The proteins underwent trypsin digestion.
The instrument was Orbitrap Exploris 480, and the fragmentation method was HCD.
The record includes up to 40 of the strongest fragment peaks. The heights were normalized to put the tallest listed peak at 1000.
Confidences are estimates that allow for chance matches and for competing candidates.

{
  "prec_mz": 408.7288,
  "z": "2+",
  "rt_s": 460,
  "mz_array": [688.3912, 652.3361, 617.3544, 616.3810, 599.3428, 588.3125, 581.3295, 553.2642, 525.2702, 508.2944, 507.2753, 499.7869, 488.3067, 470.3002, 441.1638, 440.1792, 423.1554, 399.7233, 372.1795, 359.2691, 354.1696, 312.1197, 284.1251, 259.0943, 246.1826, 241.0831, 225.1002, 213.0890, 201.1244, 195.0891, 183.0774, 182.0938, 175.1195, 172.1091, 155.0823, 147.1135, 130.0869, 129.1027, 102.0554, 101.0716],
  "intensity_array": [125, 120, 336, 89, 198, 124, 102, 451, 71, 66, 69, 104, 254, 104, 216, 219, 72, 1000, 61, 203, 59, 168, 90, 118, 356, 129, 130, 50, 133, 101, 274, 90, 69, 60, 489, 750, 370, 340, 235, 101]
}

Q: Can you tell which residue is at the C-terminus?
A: Lysine (K)

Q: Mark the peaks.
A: 399.7233: p-H2O++, 147.1135: y1, 553.2642: b5-H2O, 130.0869: y1-NH3, 246.1826: y2, 129.1027: y1-H2O, 617.3544: y5, 183.0774: b2-NH3, 488.3067: y4, 102.0554: Imm-E, 440.1792: b4-H2O, 441.1638: b4-NH3, 359.2691: y3, 599.3428: y5-H2O, 312.1197: b3-NH3, 241.0831: int. EE-H2O, 688.3912: y6, 652.3361: b6-H2O, 259.0943: int. EE, 470.3002: y4-H2O, 101.0716: a1, 182.0938: b2-H2O, 372.1795: int. EEL, 172.1091: a2, 354.1696: int. EEL-H2O

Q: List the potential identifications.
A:
* QAEELVK [confident, 99%]

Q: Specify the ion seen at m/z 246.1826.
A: m/z 246.1826: y2, the last 2 residues (VK), charge 1+.

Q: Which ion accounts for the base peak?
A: m/z 399.7233 = p-H2O++; the whole peptide after loss of water.

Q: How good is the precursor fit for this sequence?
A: theoretical_mz=408.7267; error=+5.1 ppm.